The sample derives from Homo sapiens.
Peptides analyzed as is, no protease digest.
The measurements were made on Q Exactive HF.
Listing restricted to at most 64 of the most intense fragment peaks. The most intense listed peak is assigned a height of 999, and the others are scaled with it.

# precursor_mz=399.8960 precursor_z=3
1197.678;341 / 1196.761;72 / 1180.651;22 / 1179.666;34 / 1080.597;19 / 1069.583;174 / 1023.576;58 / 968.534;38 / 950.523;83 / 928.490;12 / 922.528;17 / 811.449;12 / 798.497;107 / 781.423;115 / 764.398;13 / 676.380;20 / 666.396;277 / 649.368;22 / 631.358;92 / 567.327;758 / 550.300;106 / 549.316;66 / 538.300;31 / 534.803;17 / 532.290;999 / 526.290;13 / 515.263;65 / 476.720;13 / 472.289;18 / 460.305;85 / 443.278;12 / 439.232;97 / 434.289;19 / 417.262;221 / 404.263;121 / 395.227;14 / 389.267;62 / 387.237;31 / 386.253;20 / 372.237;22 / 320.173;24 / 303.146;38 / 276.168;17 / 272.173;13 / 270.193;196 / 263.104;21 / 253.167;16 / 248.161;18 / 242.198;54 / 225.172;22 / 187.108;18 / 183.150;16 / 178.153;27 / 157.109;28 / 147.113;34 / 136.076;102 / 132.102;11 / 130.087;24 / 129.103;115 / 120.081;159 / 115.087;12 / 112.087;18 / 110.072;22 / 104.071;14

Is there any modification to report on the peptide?
No, nothing to report.

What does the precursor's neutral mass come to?
Computed: 1196.666 Da. Method: (m/z − 1.00728) × 3.

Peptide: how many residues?
The peptide has 9 residues.

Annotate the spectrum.
112.087 immonium R-NH3, 120.081 immonium F, 129.103 y1-H2O, 130.087 y1-NH3, 136.076 immonium Y, 147.113 y1, 242.198 a2, 248.161 y2, 253.167 b2-NH3, 263.104 int FD, 270.193 b2, 320.173 int YR, 386.253 y3-H2O, 387.237 y3-NH3, 389.267 a3, 404.263 y3, 417.262 b3, 515.263 b4-NH3, 526.290 b8²⁺, 532.290 b4, 549.316 y4-H2O, 550.300 y4-NH3, 567.327 y4, 631.358 b5, 649.368 y5-NH3, 666.396 y5, 764.398 y6-NH3, 781.423 y6, 922.528 a7, 928.490 y7, 950.523 b7, 1197.678 p

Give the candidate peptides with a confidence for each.
RLFDVYRTK 99%

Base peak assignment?
For m/z 532.290, the assignment is b4: the first 4 residues (RLFD), charge 1+.

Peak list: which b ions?
b2, b3, b4, b5, b7 and b8.

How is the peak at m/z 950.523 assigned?
m/z 950.523, ion b7, the first 7 residues (RLFDVYR), charge 1+.

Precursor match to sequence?
The expected m/z is 399.8961, making the error -0.4 ppm.